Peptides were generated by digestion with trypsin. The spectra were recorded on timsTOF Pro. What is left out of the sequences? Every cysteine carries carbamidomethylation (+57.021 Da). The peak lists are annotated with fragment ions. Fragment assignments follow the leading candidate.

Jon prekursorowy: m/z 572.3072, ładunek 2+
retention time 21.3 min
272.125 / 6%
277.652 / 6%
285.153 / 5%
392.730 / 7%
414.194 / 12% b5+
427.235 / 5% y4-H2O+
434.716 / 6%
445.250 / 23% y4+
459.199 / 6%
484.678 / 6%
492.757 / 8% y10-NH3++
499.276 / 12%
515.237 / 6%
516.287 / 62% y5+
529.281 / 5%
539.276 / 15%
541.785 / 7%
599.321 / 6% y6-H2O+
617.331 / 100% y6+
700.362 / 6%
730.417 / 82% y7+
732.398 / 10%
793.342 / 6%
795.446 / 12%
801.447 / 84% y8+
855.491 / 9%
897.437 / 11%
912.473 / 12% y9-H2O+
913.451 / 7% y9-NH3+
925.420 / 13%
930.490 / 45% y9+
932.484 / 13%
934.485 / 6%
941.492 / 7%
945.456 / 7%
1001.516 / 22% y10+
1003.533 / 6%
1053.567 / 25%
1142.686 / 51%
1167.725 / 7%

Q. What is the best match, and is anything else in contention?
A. AAAEALTAAQAR (very high)

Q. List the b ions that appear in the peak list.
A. b5.

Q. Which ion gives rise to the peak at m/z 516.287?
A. Identity of m/z 516.287: y5+ - the last 5 residues (AAQAR), charge 1+.